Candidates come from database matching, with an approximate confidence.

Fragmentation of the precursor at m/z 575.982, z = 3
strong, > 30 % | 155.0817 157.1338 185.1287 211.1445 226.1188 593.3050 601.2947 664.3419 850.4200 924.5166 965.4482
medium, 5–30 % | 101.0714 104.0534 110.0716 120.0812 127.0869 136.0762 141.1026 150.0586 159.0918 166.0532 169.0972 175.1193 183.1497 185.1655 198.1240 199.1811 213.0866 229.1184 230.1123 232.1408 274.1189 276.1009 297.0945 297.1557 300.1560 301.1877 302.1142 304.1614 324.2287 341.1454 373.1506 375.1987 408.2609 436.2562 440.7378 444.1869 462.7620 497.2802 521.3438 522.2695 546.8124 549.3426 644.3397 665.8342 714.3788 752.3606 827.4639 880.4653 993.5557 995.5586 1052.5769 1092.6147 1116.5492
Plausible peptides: {"IALVNVGGHLYELDGR": "possible, 40%"}
Measured neutral mass: 1724.924 Da
Ion assignments: a_2 157.13 | b_2 185.13 | y_1 175.12 | Imm-H 110.07 | y_2 232.14 | y_10 1116.55 | y_6 752.36 | Imm-Y 136.08

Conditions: Sample conditions: organism: Gallus gallus; fraction: high-pH fraction 7. Peptides were produced with trypsin as the protease. Measured on Q Exactive (HCD).